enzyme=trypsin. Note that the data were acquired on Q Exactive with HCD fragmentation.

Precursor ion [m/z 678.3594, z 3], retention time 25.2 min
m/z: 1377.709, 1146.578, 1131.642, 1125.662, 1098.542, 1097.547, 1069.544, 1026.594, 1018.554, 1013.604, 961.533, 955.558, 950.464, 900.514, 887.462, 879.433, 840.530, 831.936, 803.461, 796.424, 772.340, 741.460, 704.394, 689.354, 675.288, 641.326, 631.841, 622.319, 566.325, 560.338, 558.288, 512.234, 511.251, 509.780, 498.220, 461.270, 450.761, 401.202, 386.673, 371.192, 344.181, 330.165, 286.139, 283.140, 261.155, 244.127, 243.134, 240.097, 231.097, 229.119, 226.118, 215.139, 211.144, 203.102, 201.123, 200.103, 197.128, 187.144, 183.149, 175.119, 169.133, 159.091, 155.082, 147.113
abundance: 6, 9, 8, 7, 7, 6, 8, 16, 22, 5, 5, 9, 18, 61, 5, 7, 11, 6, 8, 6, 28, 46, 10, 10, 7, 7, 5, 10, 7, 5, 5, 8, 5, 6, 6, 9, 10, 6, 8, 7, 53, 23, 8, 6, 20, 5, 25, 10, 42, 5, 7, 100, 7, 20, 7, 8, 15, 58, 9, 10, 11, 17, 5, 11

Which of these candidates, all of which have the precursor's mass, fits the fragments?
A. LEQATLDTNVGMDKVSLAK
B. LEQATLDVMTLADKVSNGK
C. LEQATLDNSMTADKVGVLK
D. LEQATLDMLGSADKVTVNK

Best fit: D
Matched fragment ions of the b and y series: 8 for A, 8 for B, 8 for C and 17 for D.

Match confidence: 0.99
Assignments:
147.113  y1
215.139  a2
243.134  b2
244.127  y2-17
261.155  y2
330.165  int(TLD)
371.192  b3
401.202  int(ATLD)
461.270  y4
509.780  y10^2+
560.338  y5
566.325  y11^2+
631.841  y12^2+
689.354  y13^2+
796.424  y15^2+
803.461  y7
831.936  y16^2+
887.462  y17-17^2+
961.533  y9
1018.554  y10
1131.642  y11
1377.709  y13